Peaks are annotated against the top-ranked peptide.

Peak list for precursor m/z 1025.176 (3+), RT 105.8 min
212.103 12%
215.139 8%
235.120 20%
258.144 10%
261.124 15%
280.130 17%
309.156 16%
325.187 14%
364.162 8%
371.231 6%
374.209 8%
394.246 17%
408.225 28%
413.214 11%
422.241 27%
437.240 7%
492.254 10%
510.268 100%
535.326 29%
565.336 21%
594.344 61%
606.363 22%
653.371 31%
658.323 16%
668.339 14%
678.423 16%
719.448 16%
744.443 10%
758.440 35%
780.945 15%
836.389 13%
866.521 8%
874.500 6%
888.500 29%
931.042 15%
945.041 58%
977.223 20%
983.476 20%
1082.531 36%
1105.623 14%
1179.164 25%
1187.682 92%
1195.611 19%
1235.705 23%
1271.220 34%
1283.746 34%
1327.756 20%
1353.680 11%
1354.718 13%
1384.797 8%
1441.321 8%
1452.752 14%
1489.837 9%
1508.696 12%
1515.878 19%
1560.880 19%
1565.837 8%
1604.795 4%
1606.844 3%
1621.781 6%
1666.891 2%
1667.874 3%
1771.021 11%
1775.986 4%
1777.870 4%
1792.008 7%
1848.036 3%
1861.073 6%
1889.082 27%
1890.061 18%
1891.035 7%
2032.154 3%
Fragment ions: 280.130 = y2 +FN, 408.225 = y3 +K, 658.323 = y5 +SY, 1508.696 = y12, 1621.781 = y13 +L, 1777.870 = y15 +GV, 836.389 = b8, 1082.531 = b10 +FV, 1195.611 = b11 +L, 1353.680 = b13 +TG, 1452.752 = b14 +V, 1565.837 = b15 +L, 1666.891 = b16 +T, 668.339 = b13-H2O^2, 258.144 = a3
Suggested sequence: GIDVHNAEFVLTGVLTQTLDYESYKFN (90%)
Formula: C140H209N33O45; Calculated mass: 3072.5080 Da; Cleavages seen: 11 of 26; Organism: Mus musculus

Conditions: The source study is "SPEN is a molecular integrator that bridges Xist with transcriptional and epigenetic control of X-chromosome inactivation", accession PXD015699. Taxon: Mus musculus. The study asks how the Xist-binding protein SPEN mediates gene silencing during X-chromosome loss of activity in mouse embryos and embryonic stem cells. Proteomics after GFP-trap pull-down from nuclear extracts was used to identify protein partners of SPEN's SPOC domain. Sample conditions: material: nuclear extract; extract: GFP-trap immunoprecipitate. The digest was prepared with trypsin. Fragmentation by HCD; spectra measured on Q Exactive HF-X.